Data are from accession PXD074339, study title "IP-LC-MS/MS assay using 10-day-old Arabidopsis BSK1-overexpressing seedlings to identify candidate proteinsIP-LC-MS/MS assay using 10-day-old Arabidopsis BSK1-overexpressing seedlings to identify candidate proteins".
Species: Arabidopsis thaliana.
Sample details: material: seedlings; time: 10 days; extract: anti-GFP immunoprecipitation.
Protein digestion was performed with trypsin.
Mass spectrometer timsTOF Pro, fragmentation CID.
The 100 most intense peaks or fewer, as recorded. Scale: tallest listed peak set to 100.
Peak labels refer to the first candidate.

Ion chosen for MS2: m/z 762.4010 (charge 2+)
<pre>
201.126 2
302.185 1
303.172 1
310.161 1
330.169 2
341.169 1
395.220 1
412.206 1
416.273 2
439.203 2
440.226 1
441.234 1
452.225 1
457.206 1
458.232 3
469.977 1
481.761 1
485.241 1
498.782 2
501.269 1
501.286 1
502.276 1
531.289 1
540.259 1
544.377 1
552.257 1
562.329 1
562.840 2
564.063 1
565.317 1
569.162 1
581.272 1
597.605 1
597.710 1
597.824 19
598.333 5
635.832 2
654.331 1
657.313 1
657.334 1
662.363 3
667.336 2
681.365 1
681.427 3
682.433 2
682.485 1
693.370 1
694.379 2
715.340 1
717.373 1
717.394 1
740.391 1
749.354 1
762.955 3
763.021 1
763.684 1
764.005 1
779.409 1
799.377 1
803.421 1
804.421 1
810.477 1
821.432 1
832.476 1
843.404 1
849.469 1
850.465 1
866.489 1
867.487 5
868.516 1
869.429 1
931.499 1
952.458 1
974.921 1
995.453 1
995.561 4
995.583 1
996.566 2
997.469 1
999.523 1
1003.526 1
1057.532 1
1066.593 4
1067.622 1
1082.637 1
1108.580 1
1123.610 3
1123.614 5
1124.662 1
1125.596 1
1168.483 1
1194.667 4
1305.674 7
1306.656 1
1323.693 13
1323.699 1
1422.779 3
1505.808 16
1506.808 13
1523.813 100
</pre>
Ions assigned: prec at 1523.813; y11^2 at 597.824; y12 at 1323.693; y12-H2O at 1305.674; y7 at 867.487; y9 at 1066.593; y8 at 995.561; y11 at 1194.667; y13 at 1422.779; y10 at 1123.610; y5 at 681.427; b5 at 458.232; y8 iso1 at 996.566; y3 at 416.273; b2 at 201.126; y5 iso1 at 682.433; b3 at 330.169; y6 at 810.477; b5-H2O at 440.226; b9 at 843.404; y7-NH3 at 850.465; b7 at 657.334; y12-NH3 at 1306.656; y7-H2O at 849.469
Possible identities:
- TVEAGAQGEHKIQR | 90%
Modified residues: none | Elemental formula: C63H106N22O22 | Calculated mass: 1522.7852 Da | Error: +1.5 ppm | Explained intensity: 64% | Cleavages seen: 10 of 13 | Order not shown by the fragments: H10-K11, I12-R14